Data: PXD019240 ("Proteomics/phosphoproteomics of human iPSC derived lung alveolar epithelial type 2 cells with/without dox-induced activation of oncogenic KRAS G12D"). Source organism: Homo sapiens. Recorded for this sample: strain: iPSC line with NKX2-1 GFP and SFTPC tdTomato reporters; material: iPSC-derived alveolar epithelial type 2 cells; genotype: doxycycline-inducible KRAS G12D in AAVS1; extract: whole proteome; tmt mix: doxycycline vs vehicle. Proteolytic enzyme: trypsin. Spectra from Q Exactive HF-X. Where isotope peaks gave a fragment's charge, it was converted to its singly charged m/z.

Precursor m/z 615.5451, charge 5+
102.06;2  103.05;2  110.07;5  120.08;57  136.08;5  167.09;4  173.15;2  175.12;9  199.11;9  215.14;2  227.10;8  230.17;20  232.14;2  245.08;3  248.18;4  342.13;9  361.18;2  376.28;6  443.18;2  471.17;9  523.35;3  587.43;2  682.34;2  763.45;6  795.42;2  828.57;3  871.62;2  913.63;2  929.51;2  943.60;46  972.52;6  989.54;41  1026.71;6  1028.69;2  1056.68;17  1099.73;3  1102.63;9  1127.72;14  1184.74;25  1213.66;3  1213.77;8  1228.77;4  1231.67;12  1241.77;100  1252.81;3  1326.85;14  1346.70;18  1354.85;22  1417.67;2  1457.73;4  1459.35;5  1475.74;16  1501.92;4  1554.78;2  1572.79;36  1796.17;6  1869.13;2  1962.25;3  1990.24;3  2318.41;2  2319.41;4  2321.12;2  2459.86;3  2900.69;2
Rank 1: [+229.1629]-K[+229.1629]LQDLAGGIFPEDEIPEK[+229.1629]AC[+57.0215]R
ID confidence: very strong
Close rivals: none found
PTMs: a TMT 6/10/11-plex tag on the N-terminus, a TMT 6/10/11-plex tag on K1, a TMT 6/10/11-plex tag on K18 and carbamidomethylation on C20
Elemental formula: C128[13C]12H228N31[15N]3O40S
Monoisotopic mass: 3072.6886 Da
Error: +0.2 ppm
Assignments: 102.06 (Imm-E), 120.08 (Imm-F), 175.12 (y1), 199.11 (int. PE-28), 227.10 (int. PE), 230.17 (cleaved tag), 245.08 (int. ED), 342.13 (int. PED), 471.17 (int. PEDE), 587.43 (b1), 763.45 (y4), 828.57 (b3), 943.60 (b4), 972.52 (y6-17), 989.54 (y6), 1028.69 (a5), 1056.68 (b5), 1099.73 (a6), 1102.63 (y7), 1127.72 (b6), 1184.74 (b7), 1213.66 (y8-18), 1213.77 (a8), 1231.67 (y8), 1241.77 (b8), 1326.85 (a9), 1346.70 (y9), 1354.85 (b9), 1457.73 (y10-18), 1475.74 (y10), 1501.92 (b10), 1554.78 (y11-18), 1572.79 (y11)